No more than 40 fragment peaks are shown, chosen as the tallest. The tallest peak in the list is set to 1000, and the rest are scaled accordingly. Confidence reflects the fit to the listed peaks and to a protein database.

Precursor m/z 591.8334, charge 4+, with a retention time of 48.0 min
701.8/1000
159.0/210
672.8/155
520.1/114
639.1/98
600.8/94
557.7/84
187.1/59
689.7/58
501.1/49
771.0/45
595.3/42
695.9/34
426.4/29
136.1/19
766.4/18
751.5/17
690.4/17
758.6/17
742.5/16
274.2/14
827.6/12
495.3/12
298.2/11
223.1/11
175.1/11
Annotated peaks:
557.7: b15+++
595.3: y5
639.1: y17+++
701.8: y12++
ID: KIHAGDEVIQVNHQTVPLIPR (prob. 90%)
Modifications: none | Precursor mass error: -1.2 ppm | Explained intensity: 55% | Backbone bonds with an ion: 4 of 20 | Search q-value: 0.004 | Neutral mass: 2363.304 Da | Order taken from the database: K1-A4, G5-I9, Q10-T15, P17-R21

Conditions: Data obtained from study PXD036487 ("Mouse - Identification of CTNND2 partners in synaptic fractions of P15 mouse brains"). Taxonomy: Mus musculus. Experimental condition: strain: Swiss; material: brain synaptic membrane fraction; time: postnatal day 15. Digest: trypsin. The fragmentation method was HCD, and the measurements were made on Orbitrap Fusion. Fragments were measured at unit resolution, so match them within 0.5 m/z.